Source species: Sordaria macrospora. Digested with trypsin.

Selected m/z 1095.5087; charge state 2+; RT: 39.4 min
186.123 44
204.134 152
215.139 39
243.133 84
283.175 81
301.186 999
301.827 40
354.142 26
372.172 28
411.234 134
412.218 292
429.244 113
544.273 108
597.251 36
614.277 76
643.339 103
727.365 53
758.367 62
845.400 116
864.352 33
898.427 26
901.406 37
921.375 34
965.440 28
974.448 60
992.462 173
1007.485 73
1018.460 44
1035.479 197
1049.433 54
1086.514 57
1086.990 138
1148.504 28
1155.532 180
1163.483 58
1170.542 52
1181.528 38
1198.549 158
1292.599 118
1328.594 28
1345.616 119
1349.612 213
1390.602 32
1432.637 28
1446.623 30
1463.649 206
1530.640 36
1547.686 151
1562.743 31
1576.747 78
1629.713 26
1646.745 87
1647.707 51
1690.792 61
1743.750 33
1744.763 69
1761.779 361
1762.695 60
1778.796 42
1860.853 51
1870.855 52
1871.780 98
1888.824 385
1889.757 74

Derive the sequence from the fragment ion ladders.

The neutral mass of the precursor (m/z 1095.5087, 2+) is 2189.003 Da.

Start at 19.018 (water plus a proton) and follow the y series from the C-terminus:
y2 204.134: +185.116 = a gap, perhaps G + K
y3 301.186: +97.052 = P
y4 429.244: +128.058 = Q
y5 544.273: +115.029 = D
y6 643.339: +99.066 = V
y7 758.367: +115.028 = D
y8 845.400: +87.033 = S
y9 992.462: +147.062 = F
y10 1155.532: +163.070 = Y
y11 1292.599: +137.067 = H
y12 1349.612: +57.013 = G
y13 1463.649: +114.037 = N
y14 1576.747: +113.098 = L/I
y15 1690.792: +114.045 = N
MH+ - last y ion: 499.22 = a gap, left open

b ladder (N-terminus first), start = proton (1.007):
b2 243.133: +242.126 = a gap, perhaps E + L/I, or K + N
b3 372.172: +129.039 = E
b5 614.277: +242.105 = a gap, perhaps N + Q
b6 727.365: +113.088 = L/I
b8 898.427: +171.062 = a gap, perhaps G + N
b9 1035.479: +137.052 = H
b10 1198.549: +163.070 = Y
b11 1345.616: +147.067 = F
b12 1432.637: +87.021 = S
b14 1646.745: +214.108 = a gap, perhaps D + V
b15 1761.779: +115.034 = D

From b 372.172, y 1690.792 and the neutral mass: 128.05 = Q

What the steps support is {242.126}EQNLNGHYFSDVDQP{185.116}; they leave the rest open. Read L as L or I.

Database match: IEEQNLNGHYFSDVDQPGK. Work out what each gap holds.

242.126 = IE (calculated 242.127)
185.116 = GK (calculated 185.116)
Calculated mass 2189.003 Da; observed 2189.003 Da.

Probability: 99%
Assigned peaks: y2-H2O (186.123); y2 (204.134); a2 (215.139); b2 (243.133); y3-H2O (283.175); y3 (301.186); b3 (372.172); y4-H2O (411.234); y4-NH3 (412.218); y4 (429.244); y5 (544.273); b5-NH3 (597.251); b5 (614.277); y6 (643.339); b6 (727.365); y7 (758.367); y8 (845.400); b8 (898.427); y16-NH3++ (901.406); y17-H2O++ (965.440); y17++ (974.448); y9 (992.462); a9 (1007.485); b9-NH3 (1018.460); b9 (1035.479); p-H2O++ (1086.514); p-NH3++ (1086.990); y10 (1155.532); b10-NH3 (1181.528); b10 (1198.549); y11 (1292.599); b11-NH3 (1328.594); b11 (1345.616); y12 (1349.612); b12 (1432.637); y13-NH3 (1446.623); y13 (1463.649); b13-NH3 (1530.640); b13 (1547.686); y14 (1576.747); b14-NH3 (1629.713); b14 (1646.745); y15 (1690.792); b15-H2O (1743.750); b15-NH3 (1744.763); b15 (1761.779)